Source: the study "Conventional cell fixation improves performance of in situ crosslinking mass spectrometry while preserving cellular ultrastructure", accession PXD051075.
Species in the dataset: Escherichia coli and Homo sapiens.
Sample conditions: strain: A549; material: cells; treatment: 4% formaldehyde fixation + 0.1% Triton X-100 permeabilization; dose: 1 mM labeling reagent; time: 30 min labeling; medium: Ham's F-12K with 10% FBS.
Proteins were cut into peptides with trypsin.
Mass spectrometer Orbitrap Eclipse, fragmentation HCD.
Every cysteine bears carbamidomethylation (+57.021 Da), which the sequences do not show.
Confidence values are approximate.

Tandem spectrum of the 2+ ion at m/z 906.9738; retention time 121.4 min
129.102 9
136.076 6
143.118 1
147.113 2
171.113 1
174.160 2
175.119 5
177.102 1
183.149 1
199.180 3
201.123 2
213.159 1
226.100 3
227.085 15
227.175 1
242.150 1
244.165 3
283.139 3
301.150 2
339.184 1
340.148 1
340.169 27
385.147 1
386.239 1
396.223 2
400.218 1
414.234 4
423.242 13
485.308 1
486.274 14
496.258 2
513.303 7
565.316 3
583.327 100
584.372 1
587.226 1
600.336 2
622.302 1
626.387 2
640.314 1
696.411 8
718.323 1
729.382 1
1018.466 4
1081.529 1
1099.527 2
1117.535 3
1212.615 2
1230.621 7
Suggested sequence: DKKNPLGNCGDINLVR
Confidence: likely, 75%
Matched peaks: y1 = 175.119 | y10 = 1117.535 | y11 = 1230.621 | b4 = 486.274 | b5 = 583.327 | b6 = 696.411 | y10-H2O = 1099.527 | y11-H2O = 1212.615 | b5-H2O = 565.316 | int LG-CO = 143.118 | int LG = 171.113 | int LV = 213.159